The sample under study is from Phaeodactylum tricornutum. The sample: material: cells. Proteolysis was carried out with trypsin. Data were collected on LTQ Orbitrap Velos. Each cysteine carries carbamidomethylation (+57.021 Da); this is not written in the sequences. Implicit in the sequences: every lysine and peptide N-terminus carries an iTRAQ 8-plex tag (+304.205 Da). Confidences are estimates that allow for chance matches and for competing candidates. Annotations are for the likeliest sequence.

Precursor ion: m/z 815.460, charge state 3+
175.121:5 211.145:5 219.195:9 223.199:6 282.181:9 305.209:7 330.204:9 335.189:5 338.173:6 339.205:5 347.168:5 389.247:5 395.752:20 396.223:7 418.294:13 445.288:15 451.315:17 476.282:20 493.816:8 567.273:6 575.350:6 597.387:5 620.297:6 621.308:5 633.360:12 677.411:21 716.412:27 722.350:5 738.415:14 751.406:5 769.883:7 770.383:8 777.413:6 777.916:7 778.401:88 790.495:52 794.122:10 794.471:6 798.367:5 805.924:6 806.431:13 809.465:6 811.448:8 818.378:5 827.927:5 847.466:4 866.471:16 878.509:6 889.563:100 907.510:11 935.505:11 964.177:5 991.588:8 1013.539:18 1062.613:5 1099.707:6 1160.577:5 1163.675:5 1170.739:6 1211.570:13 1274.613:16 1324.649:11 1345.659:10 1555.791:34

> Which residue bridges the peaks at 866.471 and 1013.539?
Gap of 147.068 observed, consistent with residue mass 147.068 for phenylalanine (F).

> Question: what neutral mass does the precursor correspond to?
It comes to 2443.358 Da, via (m/z − 1.00728) × 3.

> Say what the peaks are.
175.121: y1, 389.247: y3, 476.282: y4, 575.350: y5, 738.415: y6, 866.471: y7, 1013.539: y8, 1160.577: y9, 1274.613: y10, 1345.659: y11, 1555.791: y13, 778.401: y13^2, 827.927: y14^2, 677.411: b4, 790.495: b5, 889.563: b6, 1099.707: b8, 1170.739: b9, 769.883: y13-17^2, 794.122: prec-64^3, 211.145: internal-PL, 282.181: internal-PLA, 396.223: internal-PLAN, 770.383: y13-17^2+i

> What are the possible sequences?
{"TISALVPLANM[Oxidation]FQYVSTLR": "confident"}

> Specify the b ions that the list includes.
b4, b5, b6, b8 and b9.

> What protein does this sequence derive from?
Elongation factor G, mitochondrial (PHATRDRAFT_11189, B7FVU7), residues 674 to 692.